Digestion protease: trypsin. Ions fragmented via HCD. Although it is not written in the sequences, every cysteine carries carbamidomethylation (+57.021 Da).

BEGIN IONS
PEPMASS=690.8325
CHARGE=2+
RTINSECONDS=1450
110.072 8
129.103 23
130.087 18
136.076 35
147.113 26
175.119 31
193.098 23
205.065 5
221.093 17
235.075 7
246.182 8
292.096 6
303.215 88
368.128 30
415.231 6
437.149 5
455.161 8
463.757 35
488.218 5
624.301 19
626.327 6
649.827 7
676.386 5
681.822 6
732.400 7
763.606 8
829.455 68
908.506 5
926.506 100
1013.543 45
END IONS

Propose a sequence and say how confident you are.
YGM[Oxidation]SPPGSVADKR
Match confidence: 0.99

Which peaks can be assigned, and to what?
| m/z | ion |
|---|---|
| 926.506 | y9 |
| 303.215 | y2 |
| 829.455 | y8 |
| 1013.543 | y10 |
| 463.757 | y9²⁺ |
| 136.076 | imm. Y |
| 175.119 | y1 |
| 368.128 | b3 |
| 193.098 | a2 |
| 221.093 | b2 |
| 455.161 | b4 |
| 235.075 | internal M[Oxidation]S |
| 732.400 | y7 |
| 681.822 | p-H2O²⁺ |
| 292.096 | internal GM[Oxidation]S |
| 415.231 | y8²⁺ |
| 437.149 | b4-H2O |
| 488.218 | b5-CH4SO |
| 205.065 | internal GM[Oxidation] |